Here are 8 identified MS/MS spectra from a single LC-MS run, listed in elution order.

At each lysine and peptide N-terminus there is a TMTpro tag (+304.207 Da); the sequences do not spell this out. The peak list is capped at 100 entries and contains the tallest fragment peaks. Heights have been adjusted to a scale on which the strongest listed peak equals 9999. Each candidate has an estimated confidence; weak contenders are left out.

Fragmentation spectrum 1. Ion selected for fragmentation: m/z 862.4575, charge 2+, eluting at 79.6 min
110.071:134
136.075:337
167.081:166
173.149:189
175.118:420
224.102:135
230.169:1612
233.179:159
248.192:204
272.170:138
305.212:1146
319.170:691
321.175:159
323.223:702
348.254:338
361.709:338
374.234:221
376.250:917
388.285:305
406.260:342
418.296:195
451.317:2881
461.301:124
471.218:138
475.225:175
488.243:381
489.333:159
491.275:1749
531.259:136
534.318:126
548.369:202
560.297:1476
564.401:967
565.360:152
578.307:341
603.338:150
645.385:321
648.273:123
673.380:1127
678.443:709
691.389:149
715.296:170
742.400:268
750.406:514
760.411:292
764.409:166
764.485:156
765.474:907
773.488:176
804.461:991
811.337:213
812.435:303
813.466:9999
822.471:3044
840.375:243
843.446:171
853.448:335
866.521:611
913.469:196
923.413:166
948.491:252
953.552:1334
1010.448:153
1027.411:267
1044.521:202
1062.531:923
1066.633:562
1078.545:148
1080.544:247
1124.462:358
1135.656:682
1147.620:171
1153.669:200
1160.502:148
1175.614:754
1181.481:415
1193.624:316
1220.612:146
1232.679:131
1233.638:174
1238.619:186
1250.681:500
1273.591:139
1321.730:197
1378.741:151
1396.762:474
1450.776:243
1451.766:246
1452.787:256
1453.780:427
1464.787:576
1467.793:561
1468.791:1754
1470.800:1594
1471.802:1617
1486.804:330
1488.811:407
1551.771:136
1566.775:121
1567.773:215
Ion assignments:
y1 +K 451.317
y2 +I 564.401
y3 +N 678.443
y4 +S 765.474
y5 +T 866.521
y6 +S 953.552
y7 +I 1066.633
y8 +S[Phospho] 1233.638
b1 +A 376.250
b2 +D 491.275
b8 1160.502
b9 +I 1273.591
y8-H3PO4 1135.656
y9-H3PO4 1250.681
b3-H3PO4 560.297
b4-H3PO4 673.380
b5-H3PO4 760.411
b5-H2O 840.375
b7-H3PO4 948.491
b8-H3PO4 1062.531
b9-H3PO4 1175.614
a1 348.254
parent-H3PO4(2+) 813.466
parent-H2O(2+) 853.448
cleaved tag 305.212
Leading candidate: ADS[Phospho]ISTSNIK - high
Formula: C58[13C]14H125N14[15N]4O27P; Theoretical neutral mass: 1722.9050 Da; Mass error: -2.7 ppm

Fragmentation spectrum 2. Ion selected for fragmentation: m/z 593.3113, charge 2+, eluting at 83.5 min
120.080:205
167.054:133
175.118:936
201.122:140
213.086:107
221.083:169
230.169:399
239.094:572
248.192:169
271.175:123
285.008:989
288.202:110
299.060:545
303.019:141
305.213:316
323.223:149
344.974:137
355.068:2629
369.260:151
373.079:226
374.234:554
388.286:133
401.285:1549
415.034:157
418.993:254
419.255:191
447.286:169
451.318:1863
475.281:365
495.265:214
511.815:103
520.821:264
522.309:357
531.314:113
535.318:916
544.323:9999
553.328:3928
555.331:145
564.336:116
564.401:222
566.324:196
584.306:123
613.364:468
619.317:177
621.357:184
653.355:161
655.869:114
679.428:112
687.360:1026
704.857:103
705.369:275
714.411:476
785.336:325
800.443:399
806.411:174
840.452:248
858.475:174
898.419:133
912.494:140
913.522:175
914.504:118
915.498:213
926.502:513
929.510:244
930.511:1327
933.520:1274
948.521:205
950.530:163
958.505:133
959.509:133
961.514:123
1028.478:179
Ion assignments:
y1 +R 175.118
y2 +L 288.202
y3 +L 401.285
y5 +PD 613.364
y6 +T 714.411
b4 785.336
b5 +L 898.419
y2-NH3 271.175
b2-H3PO4 475.281
b4-H3PO4 687.360
b5-H3PO4 800.443
b6-H3PO4 913.522
parent-H3PO4(2+) 544.323
parent-H2O(2+) 584.306
PD internal 213.086
cleaved tag 305.213
Leading candidate: S[Phospho]TPDLLR - high
Formula: C42[13C]7H86N11[15N]2O18P; Theoretical neutral mass: 1184.6127 Da; Mass error: -3.9 ppm

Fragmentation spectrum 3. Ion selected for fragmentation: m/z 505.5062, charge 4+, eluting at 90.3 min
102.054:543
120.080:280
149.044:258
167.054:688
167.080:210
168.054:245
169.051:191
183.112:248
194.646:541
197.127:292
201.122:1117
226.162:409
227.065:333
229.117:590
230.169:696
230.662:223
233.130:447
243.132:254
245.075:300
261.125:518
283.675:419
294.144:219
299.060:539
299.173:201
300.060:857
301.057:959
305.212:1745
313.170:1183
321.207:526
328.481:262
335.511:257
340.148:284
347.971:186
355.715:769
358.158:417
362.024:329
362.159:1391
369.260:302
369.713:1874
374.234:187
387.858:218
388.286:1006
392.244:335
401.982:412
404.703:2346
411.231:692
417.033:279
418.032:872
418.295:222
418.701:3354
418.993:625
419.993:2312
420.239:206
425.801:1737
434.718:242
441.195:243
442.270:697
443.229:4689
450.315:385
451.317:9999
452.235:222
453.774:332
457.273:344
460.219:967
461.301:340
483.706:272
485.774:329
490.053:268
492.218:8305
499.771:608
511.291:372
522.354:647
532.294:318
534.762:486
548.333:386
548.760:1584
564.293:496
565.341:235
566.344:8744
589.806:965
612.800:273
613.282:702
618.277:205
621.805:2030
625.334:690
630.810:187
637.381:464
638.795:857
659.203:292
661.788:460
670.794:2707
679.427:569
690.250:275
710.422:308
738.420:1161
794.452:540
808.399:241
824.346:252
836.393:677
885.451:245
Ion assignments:
y1 +K 451.317
y1(2+) 226.162
y2 +D 566.344
y2(2+) 283.675
y3 +L 679.427
y4 +D 794.452
b1 +H 442.270
b3(2+) +S[Phospho]N 362.159
b4 +L 836.393
b4(2+) 418.701
b5(2+) +M[Oxidation] 492.218
b6(2+) +L 548.760
b7(2+) +E 613.282
b8(2+) +D 670.794
y2-H2O 548.333
b2-H3PO4 511.291
b3-H3PO4 625.334
b3-H3PO4(2+) 313.170
b4-H3PO4 738.420
b4-H3PO4(2+) 369.713
b5-H3PO4 885.451
b5-H3PO4(2+) 443.229
b5-NH3(2+) 483.706
b6-H3PO4(2+) 499.771
b7-H3PO4(2+) 564.293
b8-H3PO4(2+) 621.805
b8-H2O(2+) 661.788
a4 808.399
DL-CO internal 201.122
ED-H2O internal 227.065
DL internal 229.117
LM[Oxidation]-CO internal 233.130
LE internal 243.132
ED internal 245.075
LM[Oxidation] internal 261.125
LED-H2O internal 340.148
LED internal 358.158
immonium E 102.054
cleaved tag 305.212
Leading candidate: HS[Phospho]NLM[Oxidation]LEDLDK - high
Formula: C71[13C]14H142N17[15N]4O30PS; Theoretical neutral mass: 2018.0041 Da; Mass error: -4.2 ppm

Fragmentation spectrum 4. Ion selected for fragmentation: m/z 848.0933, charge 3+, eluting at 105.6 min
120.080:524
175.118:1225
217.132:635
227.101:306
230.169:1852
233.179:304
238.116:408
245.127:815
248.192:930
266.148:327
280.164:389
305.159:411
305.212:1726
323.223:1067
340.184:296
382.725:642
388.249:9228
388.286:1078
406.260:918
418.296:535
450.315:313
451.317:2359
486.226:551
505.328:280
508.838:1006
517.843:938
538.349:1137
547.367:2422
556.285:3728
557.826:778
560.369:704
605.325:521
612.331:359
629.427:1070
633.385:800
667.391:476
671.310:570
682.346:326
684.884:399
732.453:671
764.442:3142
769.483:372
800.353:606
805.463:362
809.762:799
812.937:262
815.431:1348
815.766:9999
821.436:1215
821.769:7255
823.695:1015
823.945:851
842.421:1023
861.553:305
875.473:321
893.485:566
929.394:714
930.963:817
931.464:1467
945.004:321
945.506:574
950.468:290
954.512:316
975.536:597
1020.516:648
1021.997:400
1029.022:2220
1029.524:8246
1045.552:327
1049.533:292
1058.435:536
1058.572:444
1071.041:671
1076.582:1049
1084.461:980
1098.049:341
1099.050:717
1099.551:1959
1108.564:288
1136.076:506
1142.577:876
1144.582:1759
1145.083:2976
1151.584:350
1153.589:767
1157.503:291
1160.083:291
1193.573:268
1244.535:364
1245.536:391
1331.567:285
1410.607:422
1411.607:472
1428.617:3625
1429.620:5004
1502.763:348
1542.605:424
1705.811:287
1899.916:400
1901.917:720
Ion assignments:
y1 +R 175.118
y4 +SFF 556.285
y5 +D 671.310
y6 +E 800.353
y7 +E 929.394
y8 +E 1058.435
y9 +V 1157.503
y10 +S 1244.535
y11 +S 1331.567
y12 +P 1428.617
y13(2+) +K 930.963
y15(2+) +PV 1029.022
b1 +T[Phospho] 486.226
b3 +PV 682.346
b4(2+) +K 557.826
y2-NH3 305.159
y12-H2O 1410.607
y15-NH3(2+) 1020.516
b4-H3PO4(2+) 508.838
b12-H3PO4(2+) 945.004
parent-H3PO4(3+) 815.431
parent-NH3(3+) 842.421
immonium F 120.080
cleaved tag 305.212
y13(2+) 13C 931.464
b12-H3PO4(2+) 13C 945.506
y10 13C 1245.536
y12-H2O 13C 1411.607
y12 13C 1429.620
Leading candidate: T[Phospho]PVKPSSVEEEDSFFR - high
Formula: C98[13C]14H175N22[15N]4O38P; Theoretical neutral mass: 2541.2649 Da; Mass error: -2.7 ppm

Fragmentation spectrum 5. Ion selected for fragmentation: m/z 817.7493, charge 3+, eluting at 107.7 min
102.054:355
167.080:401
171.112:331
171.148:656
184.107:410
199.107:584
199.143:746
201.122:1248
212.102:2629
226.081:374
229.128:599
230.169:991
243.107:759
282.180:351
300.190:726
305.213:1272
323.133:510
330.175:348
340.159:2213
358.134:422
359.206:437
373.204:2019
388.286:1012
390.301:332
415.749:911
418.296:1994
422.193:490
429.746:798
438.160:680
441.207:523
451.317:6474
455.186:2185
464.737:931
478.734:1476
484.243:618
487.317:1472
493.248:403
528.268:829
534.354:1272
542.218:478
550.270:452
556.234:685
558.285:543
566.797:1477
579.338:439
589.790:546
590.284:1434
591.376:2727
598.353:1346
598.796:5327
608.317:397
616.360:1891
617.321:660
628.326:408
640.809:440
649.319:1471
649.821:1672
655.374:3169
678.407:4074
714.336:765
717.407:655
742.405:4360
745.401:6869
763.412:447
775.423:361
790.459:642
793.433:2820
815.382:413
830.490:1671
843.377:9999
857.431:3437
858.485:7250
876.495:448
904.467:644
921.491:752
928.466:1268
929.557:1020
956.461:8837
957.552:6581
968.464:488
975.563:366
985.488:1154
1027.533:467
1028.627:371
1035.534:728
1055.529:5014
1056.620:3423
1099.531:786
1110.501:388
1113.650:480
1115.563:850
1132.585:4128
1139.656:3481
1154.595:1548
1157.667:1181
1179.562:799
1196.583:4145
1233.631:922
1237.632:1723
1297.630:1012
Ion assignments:
y1 +K 451.317
y2 +M[Oxidation] 598.353
y3 +G 655.374
y4 +S 742.405
y5 +D 857.431
y6 +Q 985.488
y6(2+) 493.248
y7 +N 1099.531
y7(2+) 550.270
y8 +P 1196.583
y8(2+) 598.796
y9 +T 1297.630
y9(2+) 649.319
b1 +L 418.296
b3 +S[Phospho]E 714.336
b4 +E 843.377
b5 +I 956.461
b6 +V 1055.529
b7 +V 1154.595
y2-CH4SO 534.354
y3-CH4SO 591.376
y4-CH4SO 678.407
y5-CH4SO 793.433
y6-CH4SO 921.491
y6-NH3 968.464
y6-H2O(2+) 484.243
y7-CH4SO 1035.534
y8-CH4SO 1132.585
y8-NH3 1179.562
y8-CH4SO(2+) 566.797
y8-H2O(2+) 589.790
y8-NH3(2+) 590.284
y9-CH4SO 1233.631
y9-CH4SO(2+) 617.321
y9-NH3(2+) 640.809
b2-H3PO4 487.317
b3-H3PO4 616.360
b4-H3PO4 745.401
b5-H3PO4 858.485
b6-H3PO4 957.552
b7-H3PO4 1056.620
b8-H3PO4 1157.667
b8-H2O 1237.632
a1 390.301
a4 815.382
a5 928.466
a6 1027.533
TP-CO internal 171.112
VV-CO internal 171.148
PN-CO internal 184.107
TP internal 199.107
VV internal 199.143
VT internal 201.122
PN internal 212.102
NQ internal 243.107
VVT-H2O internal 282.180
VVT internal 300.190
PNQ internal 340.159
NQD internal 358.134
TPNQ internal 441.207
PNQD internal 455.186
PNQDS internal 542.218
immonium E 102.054
cleaved tag 305.213
y9(2+) 13C 649.821
Leading candidate: LS[Phospho]EEIVVTPNQDSGM[Oxidation]K - high
Formula: C89[13C]14H174N21[15N]4O38PS; Theoretical neutral mass: 2450.2261 Da; Mass error: -0.0 ppm

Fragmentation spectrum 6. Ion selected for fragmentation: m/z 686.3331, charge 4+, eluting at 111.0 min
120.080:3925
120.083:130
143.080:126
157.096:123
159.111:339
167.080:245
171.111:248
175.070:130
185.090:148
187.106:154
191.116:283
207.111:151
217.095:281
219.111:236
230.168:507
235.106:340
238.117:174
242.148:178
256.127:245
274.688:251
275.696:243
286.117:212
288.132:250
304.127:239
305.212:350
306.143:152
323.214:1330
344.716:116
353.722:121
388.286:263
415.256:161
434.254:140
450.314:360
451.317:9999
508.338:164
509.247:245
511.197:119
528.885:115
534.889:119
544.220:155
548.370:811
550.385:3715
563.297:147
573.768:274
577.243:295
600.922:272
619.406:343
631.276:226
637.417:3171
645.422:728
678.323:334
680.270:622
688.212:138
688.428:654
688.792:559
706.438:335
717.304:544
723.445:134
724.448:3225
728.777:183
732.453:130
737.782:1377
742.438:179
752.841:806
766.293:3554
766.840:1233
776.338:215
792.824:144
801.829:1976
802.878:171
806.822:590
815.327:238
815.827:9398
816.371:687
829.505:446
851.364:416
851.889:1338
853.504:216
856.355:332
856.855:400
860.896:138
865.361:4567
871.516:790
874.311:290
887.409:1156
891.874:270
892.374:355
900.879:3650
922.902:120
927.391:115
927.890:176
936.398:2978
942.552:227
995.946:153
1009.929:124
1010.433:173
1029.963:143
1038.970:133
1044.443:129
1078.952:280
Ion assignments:
y1 +K 451.317
y2 +V 550.385
y2(2+) 275.696
y3 +S 637.417
y4 +S 724.448
y5 +F 871.516
y6 +A 942.552
b1 +E 434.254
b2 +E 563.297
b3 +D 678.323
b8(2+) 680.270
b9(2+) +D 737.782
b10(2+) +G 766.293
b11(2+) +V 815.827
b12(2+) +V 865.361
b13(2+) +A 900.879
b14(2+) +A 936.398
b15(2+) +F 1009.929
y3-H2O 619.406
y4-H2O 706.438
y4-H2O(2+) 353.722
y5-H2O 853.504
b6-H3PO4(2+) 509.247
b7-H3PO4(2+) 573.768
b8-H3PO4(2+) 631.276
b9-H3PO4(2+) 688.792
b9-H2O(2+) 728.777
b10-H3PO4(2+) 717.304
b11-H3PO4(2+) 766.840
b11-H2O(2+) 806.822
b12-H3PO4(2+) 816.371
b12-H2O(2+) 856.355
b12-NH3(2+) 856.855
b13-H3PO4(2+) 851.889
b13-H2O(2+) 891.874
b13-NH3(2+) 892.374
b14-H3PO4(2+) 887.409
b14-H2O(2+) 927.391
b14-NH3(2+) 927.890
b16-H2O(2+) 1044.443
AA internal 143.080
GV internal 157.096
SV-CO internal 159.111
VA internal 171.111
SS internal 175.070
SV internal 187.106
AF-CO internal 191.116
FS-CO internal 207.111
FS-H2O internal 217.095
AF internal 219.111
FS internal 235.106
VAA internal 242.148
AFS-H2O internal 288.132
AFS internal 306.143
immonium F 120.080
cleaved tag 305.212
b15(2+) 13C 1010.433
Leading candidate: EEDRNS[Phospho]EDDGVVAAFSSVK - fairly high
Formula: C100[13C]14H183N26[15N]4O45P; Theoretical neutral mass: 2741.3042 Da; Mass error: -0.3 ppm

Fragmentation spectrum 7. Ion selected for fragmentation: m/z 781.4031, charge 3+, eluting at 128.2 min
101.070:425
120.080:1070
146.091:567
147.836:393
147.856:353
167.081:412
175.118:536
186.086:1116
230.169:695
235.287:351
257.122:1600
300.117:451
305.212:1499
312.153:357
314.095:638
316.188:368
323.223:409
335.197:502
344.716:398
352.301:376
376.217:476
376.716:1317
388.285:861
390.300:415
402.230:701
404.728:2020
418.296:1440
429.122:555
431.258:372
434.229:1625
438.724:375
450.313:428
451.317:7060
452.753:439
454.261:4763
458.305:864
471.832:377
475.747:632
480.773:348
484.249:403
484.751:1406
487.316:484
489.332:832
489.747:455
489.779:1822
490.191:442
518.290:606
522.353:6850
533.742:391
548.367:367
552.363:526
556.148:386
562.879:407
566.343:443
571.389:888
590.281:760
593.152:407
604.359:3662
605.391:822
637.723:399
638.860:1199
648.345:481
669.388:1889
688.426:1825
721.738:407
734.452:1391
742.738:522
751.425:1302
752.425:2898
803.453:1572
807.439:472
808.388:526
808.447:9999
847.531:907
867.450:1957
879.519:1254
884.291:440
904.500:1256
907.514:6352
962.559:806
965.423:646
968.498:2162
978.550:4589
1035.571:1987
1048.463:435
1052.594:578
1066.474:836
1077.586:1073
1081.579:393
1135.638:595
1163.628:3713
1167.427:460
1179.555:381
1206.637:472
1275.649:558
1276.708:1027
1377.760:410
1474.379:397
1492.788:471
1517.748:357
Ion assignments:
y1 +K 451.317
y2 +A 522.353
y3 +M[Oxidation] 669.388
y3(2+) 335.197
y5 +DT[Phospho] 965.423
y6 +T 1066.474
y6(2+) 533.742
y7 +L 1179.555
y7(2+) 590.281
b1 +L 418.296
b2 +A 489.332
b3 +D 604.359
b4 +F 751.425
b5 +G 808.447
b6 +V 907.514
b7 +A 978.550
b8 +G 1035.571
b9 +Q 1163.628
b10 +L 1276.708
b11 +T 1377.760
b12 +D 1492.788
y3-CH4SO 605.391
y4-H3PO4 752.425
y4-H3PO4(2+) 376.716
y5-H3PO4 867.450
y5-H3PO4(2+) 434.229
y6-H3PO4 968.498
y6-H2O 1048.463
y6-H3PO4(2+) 484.751
y7-H3PO4 1081.579
a1 390.300
a6 879.519
a9 1135.638
GQ internal 186.086
AGQ internal 257.122
immonium Q 101.070
immonium F 120.080
cleaved tag 305.212
Leading candidate: LADFGVAGQLTDT[Phospho]M[Oxidation]AK - high
Formula: C87[13C]14H167N20[15N]4O34PS; Theoretical neutral mass: 2341.1886 Da; Mass error: -0.5 ppm

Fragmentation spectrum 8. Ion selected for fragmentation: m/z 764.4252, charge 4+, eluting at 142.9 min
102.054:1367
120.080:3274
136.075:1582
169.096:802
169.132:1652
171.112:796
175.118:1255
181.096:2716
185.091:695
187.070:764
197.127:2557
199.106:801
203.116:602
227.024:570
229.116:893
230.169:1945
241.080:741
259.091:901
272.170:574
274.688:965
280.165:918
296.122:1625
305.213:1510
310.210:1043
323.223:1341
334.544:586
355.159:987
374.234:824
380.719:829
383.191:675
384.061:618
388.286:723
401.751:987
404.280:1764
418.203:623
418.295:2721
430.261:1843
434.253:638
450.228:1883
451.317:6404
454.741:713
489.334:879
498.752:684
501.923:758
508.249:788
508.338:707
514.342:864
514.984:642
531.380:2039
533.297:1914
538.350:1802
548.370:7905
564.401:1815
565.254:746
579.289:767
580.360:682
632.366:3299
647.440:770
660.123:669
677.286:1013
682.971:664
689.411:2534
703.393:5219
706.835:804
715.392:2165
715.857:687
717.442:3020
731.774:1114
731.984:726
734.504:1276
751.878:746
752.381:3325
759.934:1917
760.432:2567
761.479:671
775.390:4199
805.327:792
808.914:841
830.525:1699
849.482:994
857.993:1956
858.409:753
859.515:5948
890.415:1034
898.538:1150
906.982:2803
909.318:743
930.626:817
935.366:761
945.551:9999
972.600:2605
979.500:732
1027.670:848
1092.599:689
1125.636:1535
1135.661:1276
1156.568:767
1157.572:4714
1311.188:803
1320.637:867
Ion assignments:
y1 +K 451.317
y2 +P 548.370
y2(2+) 274.688
y3 +V 647.440
y4 +N 761.479
y5 +H 898.538
y10(2+) 752.381
y10(3+) 501.923
y13(2+) +PVI 906.982
b1 +L 418.295
b2 +I 531.380
b4 +GE 717.442
b5 +L 830.525
b6 +D 945.551
y10-H3PO4(2+) 703.393
y13-H3PO4(2+) 857.993
b8-H2O 1125.636
PVI internal 310.210
immonium E 102.054
cleaved tag 305.213
Leading candidate: LIGELDPTVPVIPNNS[Phospho]IHNVPK - fairly high
Formula: C123[13C]14H227N30[15N]4O41P; Theoretical neutral mass: 3053.6812 Da; Mass error: -3.1 ppm

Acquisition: Enzyme used for proteolysis: trypsin. Peptides were fragmented with HCD.